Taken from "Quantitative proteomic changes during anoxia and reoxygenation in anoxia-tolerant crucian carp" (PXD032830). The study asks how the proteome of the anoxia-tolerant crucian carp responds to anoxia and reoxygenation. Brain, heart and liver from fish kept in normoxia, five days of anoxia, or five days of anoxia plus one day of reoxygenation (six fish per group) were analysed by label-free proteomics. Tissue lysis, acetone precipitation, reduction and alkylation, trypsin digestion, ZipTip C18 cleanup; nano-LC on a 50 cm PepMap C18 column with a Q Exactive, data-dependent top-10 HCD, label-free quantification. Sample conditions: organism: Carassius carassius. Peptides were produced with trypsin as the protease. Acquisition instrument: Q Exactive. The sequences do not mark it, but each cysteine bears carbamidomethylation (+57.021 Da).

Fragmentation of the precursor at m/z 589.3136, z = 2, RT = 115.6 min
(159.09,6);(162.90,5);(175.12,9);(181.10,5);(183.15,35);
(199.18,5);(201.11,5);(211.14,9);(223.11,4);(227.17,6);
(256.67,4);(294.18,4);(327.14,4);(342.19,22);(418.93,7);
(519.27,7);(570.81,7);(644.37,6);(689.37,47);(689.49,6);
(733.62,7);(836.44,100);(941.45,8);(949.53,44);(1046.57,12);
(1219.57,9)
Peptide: MPIFGLGTWR
Certainty: very strong, 99%
PTMs: none | Explained intensity: 78% | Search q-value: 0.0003
Peak labels: 159.09 -> immonium W, 175.12 -> y1+, 183.15 -> internal PI-CO, 201.11 -> a2+, 211.14 -> internal PI, 342.19 -> b3+, 519.27 -> y4+, 689.37 -> y6+, 836.44 -> y7+, 949.53 -> y8+, 1046.57 -> y9+